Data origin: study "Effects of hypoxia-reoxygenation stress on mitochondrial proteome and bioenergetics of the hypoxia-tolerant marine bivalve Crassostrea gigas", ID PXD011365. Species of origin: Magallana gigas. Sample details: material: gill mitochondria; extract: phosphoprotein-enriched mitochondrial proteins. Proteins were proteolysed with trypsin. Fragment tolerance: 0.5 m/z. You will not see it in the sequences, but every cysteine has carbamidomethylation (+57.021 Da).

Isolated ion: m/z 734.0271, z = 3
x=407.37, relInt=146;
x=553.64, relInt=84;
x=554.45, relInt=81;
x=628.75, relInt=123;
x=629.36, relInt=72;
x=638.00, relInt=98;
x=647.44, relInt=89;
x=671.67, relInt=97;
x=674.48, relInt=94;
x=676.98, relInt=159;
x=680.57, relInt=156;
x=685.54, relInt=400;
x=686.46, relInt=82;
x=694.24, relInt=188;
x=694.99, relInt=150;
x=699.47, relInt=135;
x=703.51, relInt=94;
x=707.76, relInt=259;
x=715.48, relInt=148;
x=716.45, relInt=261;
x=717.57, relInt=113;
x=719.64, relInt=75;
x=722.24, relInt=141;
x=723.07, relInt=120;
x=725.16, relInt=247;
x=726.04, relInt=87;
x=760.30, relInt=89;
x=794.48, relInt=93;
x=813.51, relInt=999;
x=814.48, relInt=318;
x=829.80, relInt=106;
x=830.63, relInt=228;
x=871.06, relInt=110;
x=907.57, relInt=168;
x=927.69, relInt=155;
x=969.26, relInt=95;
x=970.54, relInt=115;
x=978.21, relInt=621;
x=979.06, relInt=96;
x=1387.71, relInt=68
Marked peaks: 407.37 y7^2 | 871.06 y16^2 | 927.69 y17^2 +L | 978.21 y18^2 +T | 638.00 b12^2 | 1387.71 b13 +L | 694.24 b13^2 | 970.54 b18^2 | 628.75 b12-H2O^2 | 685.54 b13-H2O^2 | 716.45 y6 or y13^2 | 813.51 y7 or y15^2
Match: NMTLN[Deamidated]GHVGFDSLPDQLVNK
Conf.: fair
Runners-up: -
Measured neutral mass: 2199.059 Da